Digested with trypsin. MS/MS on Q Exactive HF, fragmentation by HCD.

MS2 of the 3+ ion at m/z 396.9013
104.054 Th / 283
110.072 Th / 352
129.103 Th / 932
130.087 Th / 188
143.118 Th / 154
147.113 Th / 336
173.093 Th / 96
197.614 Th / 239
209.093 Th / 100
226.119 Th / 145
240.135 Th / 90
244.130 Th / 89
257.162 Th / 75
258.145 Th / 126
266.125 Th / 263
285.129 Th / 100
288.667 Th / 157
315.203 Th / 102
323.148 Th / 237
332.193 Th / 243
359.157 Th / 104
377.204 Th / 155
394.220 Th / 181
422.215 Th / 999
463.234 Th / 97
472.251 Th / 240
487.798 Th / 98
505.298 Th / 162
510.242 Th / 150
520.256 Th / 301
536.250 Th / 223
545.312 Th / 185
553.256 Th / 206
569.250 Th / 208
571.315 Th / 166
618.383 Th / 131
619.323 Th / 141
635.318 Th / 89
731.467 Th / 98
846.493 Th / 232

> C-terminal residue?
K = lysine.

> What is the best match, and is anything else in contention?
{"VDKDIIKTEK": "secure, 99%"}

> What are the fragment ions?
129.103  y1-H2O
147.113  y1
846.493  y7
130.087  y1-NH3
545.312  y9(2+)
571.315  b5
505.298  y4
377.204  y3
618.383  y5
258.145  y2-H2O
359.157  int DKD
315.203  a3
487.798  y8(2+)
731.467  y6

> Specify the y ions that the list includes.
y1, y3, y4, y5, y6, y7, y8 and y9.